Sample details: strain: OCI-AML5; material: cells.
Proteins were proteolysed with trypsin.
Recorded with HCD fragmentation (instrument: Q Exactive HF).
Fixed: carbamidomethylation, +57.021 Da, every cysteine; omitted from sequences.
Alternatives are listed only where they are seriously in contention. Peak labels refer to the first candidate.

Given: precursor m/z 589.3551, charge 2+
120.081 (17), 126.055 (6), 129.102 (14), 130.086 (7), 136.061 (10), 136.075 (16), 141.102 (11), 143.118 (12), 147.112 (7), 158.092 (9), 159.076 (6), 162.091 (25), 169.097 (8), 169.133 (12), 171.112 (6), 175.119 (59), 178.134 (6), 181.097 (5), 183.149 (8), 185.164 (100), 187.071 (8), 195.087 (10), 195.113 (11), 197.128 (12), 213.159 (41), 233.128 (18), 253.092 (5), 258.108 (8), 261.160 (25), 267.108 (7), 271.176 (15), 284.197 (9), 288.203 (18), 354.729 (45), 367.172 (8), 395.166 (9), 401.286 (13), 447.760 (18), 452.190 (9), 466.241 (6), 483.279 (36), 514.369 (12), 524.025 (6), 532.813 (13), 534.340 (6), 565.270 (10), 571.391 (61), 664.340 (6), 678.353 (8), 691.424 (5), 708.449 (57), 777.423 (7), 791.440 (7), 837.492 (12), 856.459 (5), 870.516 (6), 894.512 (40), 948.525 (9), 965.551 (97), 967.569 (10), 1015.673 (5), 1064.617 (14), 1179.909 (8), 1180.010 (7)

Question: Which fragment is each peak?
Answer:
175.119 y1
288.203 y2
401.286 y3
514.369 y4
571.391 y5
708.449 y6
354.729 y6^2+
837.492 y7
894.512 y8
447.760 y8^2+
965.551 y9
483.279 y9^2+
1064.617 y10
532.813 y10^2+
213.159 b2
284.197 b3
664.340 b7
777.423 b8
158.092 y1-NH3
271.176 y2-NH3
691.424 y6-NH3
948.525 y9-NH3
185.164 a2
143.118 int(VA-CO)
159.076 int(GE-CO)
171.112 int(VA)
187.071 int(GE)
195.087 int(HG)
258.108 int(AGE)
267.108 int(EH)
395.166 int(AGEH)

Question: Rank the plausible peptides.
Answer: LVAGEHGLIIR
Reliability: confident

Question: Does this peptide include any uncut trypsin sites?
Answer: There are none.